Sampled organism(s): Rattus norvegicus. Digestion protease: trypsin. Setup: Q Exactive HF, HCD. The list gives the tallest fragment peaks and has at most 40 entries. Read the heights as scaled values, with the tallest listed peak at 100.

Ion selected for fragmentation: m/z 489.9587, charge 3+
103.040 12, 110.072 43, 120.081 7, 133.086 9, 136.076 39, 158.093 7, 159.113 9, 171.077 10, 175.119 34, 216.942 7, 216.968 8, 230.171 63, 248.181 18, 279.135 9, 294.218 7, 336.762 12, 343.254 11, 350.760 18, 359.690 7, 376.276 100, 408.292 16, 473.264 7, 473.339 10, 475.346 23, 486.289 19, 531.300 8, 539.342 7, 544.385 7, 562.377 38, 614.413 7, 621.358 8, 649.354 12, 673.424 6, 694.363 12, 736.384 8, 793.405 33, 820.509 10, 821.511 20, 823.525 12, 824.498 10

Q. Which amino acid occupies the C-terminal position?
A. That is lysine (K).

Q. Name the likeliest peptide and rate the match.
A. (+229.16)-AQGYSGLSVK(+229.16) (confident, 99%)

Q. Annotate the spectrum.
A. 136.076: Y immonium; 230.171: cleaved tag; 376.276: y1; 475.346: y2; 486.289: b3; 562.377: y3; 621.358: a4; 649.354: b4; 736.384: b5; 793.405: b6

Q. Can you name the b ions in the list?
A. b3, b4, b5 and b6.

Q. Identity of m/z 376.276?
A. At m/z 376.276 the ion is y1, which denotes the last residue (K), charge 1+.